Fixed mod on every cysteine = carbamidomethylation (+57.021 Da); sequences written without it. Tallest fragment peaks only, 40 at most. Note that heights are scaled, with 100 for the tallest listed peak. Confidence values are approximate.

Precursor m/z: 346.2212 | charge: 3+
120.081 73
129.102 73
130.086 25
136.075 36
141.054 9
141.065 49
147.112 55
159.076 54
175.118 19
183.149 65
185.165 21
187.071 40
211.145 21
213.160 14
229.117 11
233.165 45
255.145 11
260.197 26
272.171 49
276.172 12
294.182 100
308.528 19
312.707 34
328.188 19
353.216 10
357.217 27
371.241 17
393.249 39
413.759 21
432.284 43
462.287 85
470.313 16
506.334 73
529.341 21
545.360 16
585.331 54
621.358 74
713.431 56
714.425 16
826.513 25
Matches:
* IPLKDVVPR (0.99)
Mods: none
Molecular formula: C48H85N13O12
Matched intensity: 33%
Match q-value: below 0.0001
Order not shown by the fragments: none
Fragment annotation: {"y1": 175.118, "a2": 183.149, "b2": 211.145, "y2-NH3": 255.145, "y2": 272.171, "y8(3+)": 308.528, "y6(2+)": 357.217, "y3": 371.241, "y7(2+)": 413.759, "y8(2+)": 462.287, "y4": 470.313, "y5": 585.331, "y6": 713.431, "y7": 826.513}

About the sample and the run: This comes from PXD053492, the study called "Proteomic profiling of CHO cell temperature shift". The sample was prepared from Cricetulus griseus. The sample: strain: CHO-K1 (monoclonal antibody producing); material: cells; medium: SFM-II; treatment: temperature shift to 31 °C. The proteins had been digested by trypsin. Spectra were recorded on Orbitrap Eclipse using HCD fragmentation.